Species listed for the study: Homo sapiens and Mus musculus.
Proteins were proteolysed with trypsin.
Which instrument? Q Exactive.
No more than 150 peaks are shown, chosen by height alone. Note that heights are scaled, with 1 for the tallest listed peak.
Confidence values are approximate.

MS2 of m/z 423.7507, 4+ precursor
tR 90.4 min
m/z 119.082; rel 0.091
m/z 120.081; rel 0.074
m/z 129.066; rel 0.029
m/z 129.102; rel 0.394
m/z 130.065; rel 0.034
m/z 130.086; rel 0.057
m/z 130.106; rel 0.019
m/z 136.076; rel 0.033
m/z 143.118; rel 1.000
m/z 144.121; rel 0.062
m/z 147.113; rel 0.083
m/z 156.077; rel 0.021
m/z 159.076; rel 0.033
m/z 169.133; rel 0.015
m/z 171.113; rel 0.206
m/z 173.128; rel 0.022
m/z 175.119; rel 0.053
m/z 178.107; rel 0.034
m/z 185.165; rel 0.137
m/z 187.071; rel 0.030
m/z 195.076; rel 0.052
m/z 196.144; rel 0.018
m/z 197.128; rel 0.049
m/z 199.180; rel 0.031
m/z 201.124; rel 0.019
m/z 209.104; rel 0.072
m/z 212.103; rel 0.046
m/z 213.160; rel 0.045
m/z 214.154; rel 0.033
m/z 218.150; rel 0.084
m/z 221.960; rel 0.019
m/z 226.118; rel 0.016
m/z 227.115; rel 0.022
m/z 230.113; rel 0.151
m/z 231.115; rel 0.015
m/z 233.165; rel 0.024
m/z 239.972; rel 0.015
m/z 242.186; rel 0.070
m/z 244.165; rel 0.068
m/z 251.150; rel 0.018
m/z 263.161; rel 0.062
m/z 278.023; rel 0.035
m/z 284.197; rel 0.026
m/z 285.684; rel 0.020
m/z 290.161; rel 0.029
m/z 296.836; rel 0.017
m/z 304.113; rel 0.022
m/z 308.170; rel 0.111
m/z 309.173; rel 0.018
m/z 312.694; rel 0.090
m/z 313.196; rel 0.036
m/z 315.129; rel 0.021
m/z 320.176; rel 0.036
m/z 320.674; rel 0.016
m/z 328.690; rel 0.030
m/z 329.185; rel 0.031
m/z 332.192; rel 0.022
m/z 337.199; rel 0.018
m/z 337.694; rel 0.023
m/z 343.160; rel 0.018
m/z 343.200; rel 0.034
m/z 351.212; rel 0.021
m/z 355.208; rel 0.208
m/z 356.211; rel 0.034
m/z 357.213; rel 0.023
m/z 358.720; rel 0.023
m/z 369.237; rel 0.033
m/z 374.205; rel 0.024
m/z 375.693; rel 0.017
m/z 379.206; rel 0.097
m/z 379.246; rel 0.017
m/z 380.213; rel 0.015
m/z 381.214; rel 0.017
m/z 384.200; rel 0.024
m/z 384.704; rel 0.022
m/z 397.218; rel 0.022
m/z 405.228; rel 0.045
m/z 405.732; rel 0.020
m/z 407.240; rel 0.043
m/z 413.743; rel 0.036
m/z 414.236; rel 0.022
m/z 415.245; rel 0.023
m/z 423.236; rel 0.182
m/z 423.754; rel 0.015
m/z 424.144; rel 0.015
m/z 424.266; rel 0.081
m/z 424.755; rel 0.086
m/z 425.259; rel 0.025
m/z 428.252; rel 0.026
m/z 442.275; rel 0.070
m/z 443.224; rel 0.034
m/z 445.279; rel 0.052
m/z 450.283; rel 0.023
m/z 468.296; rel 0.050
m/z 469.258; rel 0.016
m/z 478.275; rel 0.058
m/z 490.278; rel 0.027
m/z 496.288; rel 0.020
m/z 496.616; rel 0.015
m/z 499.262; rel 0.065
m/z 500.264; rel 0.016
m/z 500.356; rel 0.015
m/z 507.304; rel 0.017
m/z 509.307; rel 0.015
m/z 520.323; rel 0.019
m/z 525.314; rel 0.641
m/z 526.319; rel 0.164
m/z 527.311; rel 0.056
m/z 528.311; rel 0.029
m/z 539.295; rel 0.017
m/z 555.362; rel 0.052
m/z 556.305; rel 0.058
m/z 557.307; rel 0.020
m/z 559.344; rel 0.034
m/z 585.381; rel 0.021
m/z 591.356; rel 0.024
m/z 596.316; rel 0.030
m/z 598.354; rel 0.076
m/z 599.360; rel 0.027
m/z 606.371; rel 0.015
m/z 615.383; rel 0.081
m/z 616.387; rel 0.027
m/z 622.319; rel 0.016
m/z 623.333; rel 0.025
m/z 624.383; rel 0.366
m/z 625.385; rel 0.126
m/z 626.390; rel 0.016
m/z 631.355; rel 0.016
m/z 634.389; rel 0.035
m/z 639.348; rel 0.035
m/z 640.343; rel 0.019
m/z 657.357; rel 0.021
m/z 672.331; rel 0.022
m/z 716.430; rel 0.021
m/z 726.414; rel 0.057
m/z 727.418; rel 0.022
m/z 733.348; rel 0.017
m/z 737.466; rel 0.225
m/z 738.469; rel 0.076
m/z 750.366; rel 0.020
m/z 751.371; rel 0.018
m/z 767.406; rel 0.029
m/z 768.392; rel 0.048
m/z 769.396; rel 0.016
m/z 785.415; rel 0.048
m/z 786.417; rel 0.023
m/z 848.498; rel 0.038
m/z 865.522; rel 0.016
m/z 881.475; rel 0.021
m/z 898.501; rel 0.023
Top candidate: GLLKDAQTQLVGLHAK
Posterior probability: 0.99
Matched intensity: 65%; Bonds covered: 12 of 15; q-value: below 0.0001; Measured neutral mass: 1690.974 Da
Interpreted peaks: y_1 +K (147.113), y_2 +A (218.150), y_3 +H (355.208), y_3^2 (178.107), y_4 +L (468.296), y_5 +G (525.314), y_5^2 (263.161), y_6 +V (624.383), y_6^2 (312.694), y_7 +L (737.466), y_7^2 (369.237), y_8 +Q (865.522), b_2 +GL (171.113), b_3 +L (284.197), b_6 +KDA (598.354), b_7 +Q (726.414), b_8^2 +T (414.236), y_1-18 (129.102), y_1-17 (130.086), y_2-17 (201.124), y_3-18 (337.199), y_4-18 (450.283), y_8-17 (848.498), b_5-18 (509.307), b_8-18^2 (405.228), b_9-18^2 (469.258), a_2 (143.118), internal DA-28 (159.076), internal LV-28 (185.165), internal DA (187.071), internal HA (209.104), internal QT-18 (212.103), internal LV (213.160), internal QT (230.113), internal LK (242.186), internal LH (251.150), internal GLH (308.170), internal DAQ (315.129), internal TQL (343.200), internal LKD (357.213), internal GLHA (379.206), internal VGLH (407.240), internal LKDA (428.252), internal KDAQ (443.224), y_1-18+i (130.106), a_2+i (144.121), internal QT+i (231.115), internal GLH+i (309.173), y_6^2+i (313.196), y_3+i (356.211), b_8-18^2+i (405.732), y_5+i (526.319), b_6+i (599.360), y_6+i (625.385), y_6+2i (626.390), b_7+i (727.418), y_7+i (738.469)